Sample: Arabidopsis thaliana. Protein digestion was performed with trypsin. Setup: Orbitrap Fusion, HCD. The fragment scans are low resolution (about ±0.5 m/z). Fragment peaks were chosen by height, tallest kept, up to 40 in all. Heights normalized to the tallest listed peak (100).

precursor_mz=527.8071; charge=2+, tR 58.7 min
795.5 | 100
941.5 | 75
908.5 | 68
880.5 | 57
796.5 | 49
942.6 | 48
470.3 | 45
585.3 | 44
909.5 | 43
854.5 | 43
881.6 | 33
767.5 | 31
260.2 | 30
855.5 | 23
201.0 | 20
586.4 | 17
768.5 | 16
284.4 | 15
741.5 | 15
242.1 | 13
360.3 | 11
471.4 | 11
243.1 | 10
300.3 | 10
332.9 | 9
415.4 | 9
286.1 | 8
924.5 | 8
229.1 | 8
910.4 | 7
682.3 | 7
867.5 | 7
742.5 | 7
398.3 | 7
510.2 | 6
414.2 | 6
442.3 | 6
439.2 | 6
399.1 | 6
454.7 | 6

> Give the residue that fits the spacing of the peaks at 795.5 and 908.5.
A difference of 113.0 is observed; it matches leucine or isoleucine (L/I), residue mass 113.1.

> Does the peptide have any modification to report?
No, none to report.

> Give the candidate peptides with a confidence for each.
ISLRPPMLQ (prob. 0.99)

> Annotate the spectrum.
201.0: b2
242.1: y2-H2O
260.2: y2
286.1: a3
332.9: b6²⁺
398.3: b7²⁺
442.3: a4
454.7: b8²⁺
470.3: b4
585.3: y5
586.4: y5 13C
741.5: y6
742.5: y6 13C
795.5: b7
796.5: b7 13C
854.5: y7
855.5: y7 13C
908.5: b8
909.5: b8 13C
924.5: y8-NH3
941.5: y8
942.6: y8 13C